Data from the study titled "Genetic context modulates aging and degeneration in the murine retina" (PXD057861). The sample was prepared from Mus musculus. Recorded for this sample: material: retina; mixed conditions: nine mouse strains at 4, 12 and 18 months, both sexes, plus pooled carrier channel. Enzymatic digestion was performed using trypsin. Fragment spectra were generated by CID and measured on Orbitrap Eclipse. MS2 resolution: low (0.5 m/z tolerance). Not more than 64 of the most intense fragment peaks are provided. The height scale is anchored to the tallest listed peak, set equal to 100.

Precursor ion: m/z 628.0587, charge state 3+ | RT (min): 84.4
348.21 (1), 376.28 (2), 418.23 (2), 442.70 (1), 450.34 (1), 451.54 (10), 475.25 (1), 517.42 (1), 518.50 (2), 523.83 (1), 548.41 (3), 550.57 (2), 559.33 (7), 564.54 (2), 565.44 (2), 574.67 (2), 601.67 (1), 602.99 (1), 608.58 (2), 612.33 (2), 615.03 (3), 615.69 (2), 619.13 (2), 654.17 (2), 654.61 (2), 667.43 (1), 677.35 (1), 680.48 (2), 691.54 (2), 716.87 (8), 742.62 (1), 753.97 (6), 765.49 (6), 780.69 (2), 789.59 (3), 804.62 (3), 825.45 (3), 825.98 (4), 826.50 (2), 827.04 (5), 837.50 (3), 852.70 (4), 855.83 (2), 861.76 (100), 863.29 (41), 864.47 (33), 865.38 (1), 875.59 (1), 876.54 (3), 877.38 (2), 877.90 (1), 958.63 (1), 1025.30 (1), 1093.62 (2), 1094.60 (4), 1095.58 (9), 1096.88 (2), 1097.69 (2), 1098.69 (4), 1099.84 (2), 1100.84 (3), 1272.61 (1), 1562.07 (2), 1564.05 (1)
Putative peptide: [TMTpro]-AFLESFK[TMTpro]K[TMTpro], fairly high
Modified residues: a TMTpro tag on the N-terminus, a TMTpro tag on K7 and a TMTpro tag on K8
Elemental formula: C71[13C]21H147N13[15N]6O21
Precursor error: -0.2 ppm
Intensity explained: 16%
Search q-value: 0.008
Protein's organism: Mus musculus
Neutral mass: 1881.154 Da
Residues the ladder does not order: L3-E4, F6-K7
Explained peaks: 451.54: y1, 716.87: b7^2, 559.33: y4^2, 765.49: b4, 753.97: y7^2, 852.70: b5, 1100.84: y4-NH3, 615.03: y5-H2O^2, 376.28: b1, 680.48: y6^2, 550.57: y4-H2O^2